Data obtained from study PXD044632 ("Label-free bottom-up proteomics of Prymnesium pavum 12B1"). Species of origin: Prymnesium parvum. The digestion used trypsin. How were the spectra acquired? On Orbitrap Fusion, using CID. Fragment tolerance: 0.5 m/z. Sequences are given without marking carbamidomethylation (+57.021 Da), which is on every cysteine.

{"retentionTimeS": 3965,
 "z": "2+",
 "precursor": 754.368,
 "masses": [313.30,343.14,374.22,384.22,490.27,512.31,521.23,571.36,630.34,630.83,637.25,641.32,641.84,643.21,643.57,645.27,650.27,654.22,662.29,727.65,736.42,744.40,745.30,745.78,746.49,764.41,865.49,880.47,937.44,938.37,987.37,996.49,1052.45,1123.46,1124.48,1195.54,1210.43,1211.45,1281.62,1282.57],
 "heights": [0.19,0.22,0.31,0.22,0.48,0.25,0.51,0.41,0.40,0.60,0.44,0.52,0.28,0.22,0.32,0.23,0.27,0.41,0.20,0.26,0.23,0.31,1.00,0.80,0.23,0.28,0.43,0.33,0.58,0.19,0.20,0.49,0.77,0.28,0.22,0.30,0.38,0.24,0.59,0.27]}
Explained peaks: 490.27 [y4]; 637.25 [y5]; 880.47 [y7]; 937.44 [y8]; 1052.45 [y9]; 1123.46 [y10]; 1210.43 [y11]; 1281.62 [y12]; 641.32 [y12(2+)]; 571.36 [b6]; 745.30 [prec-H2O(2+)]; 938.37 [y8 M+1]; 1124.48 [y10 M+1]; 1211.45 [y11 M+1]; 1282.57 [y12 M+1]
Putative peptide: IIASADGQDFSVER [0.99]
Modified residues: none; Molecular formula: C64H102N18O24; Theoretical neutral mass: 1506.7314 Da; Backbone bonds with an ion: 8 of 13; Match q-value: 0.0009; Protein: Intermembrane lipid transfer protein VPS13-like C-terminal domain-containing protein (AB1Y20_014694, A0AB34IBE9); Measured neutral mass: 1506.721 Da; Order not fixed by the main ion series: Q8-D9, S11-R14